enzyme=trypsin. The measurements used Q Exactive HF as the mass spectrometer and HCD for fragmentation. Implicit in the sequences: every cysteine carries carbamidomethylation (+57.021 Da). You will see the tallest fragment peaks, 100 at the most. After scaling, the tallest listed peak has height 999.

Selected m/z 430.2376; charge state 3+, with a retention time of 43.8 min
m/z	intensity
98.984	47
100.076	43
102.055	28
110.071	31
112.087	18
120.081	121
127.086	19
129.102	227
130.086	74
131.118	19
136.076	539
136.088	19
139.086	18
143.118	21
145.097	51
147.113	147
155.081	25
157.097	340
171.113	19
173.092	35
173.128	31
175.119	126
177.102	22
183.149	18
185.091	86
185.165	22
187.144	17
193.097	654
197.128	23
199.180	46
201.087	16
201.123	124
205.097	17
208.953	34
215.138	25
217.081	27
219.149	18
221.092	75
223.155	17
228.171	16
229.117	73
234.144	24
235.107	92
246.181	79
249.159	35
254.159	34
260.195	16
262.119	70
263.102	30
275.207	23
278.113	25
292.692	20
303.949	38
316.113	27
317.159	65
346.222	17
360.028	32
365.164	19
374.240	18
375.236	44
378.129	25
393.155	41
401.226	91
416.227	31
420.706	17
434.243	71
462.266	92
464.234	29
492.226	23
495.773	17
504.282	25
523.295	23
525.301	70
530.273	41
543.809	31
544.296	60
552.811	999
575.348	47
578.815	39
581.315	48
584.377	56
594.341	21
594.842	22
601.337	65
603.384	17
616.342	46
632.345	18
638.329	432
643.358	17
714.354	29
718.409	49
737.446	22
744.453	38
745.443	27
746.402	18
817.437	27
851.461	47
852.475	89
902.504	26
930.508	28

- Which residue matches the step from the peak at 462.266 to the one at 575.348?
  For a gap of 113.082, the match is leucine or isoleucine (L/I), with residue mass 113.084.

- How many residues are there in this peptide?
  11 amino acid residues.

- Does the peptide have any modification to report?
  Modifications to report: none.

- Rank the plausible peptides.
  #1 SPPRFELSSLR - 99%

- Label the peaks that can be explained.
  y9++ 552.811 | a2+ 157.097 | y1+ 175.119 | imm F 120.081 | y4+ 462.266 | y10+++ 401.226 | b2+ 185.091 | y10++ 601.337 | y9-NH3++ 544.296 | y7+ 851.461 | y5+ 575.348 | y3+ 375.236 | int. PRFE 530.273 | y9-H2O++ 543.809 | b6+ 714.354 | imm E 102.055 | y8++ 504.282 | imm R-NH3 112.087 | y8-NH3++ 495.773 | int. PRFEL 643.358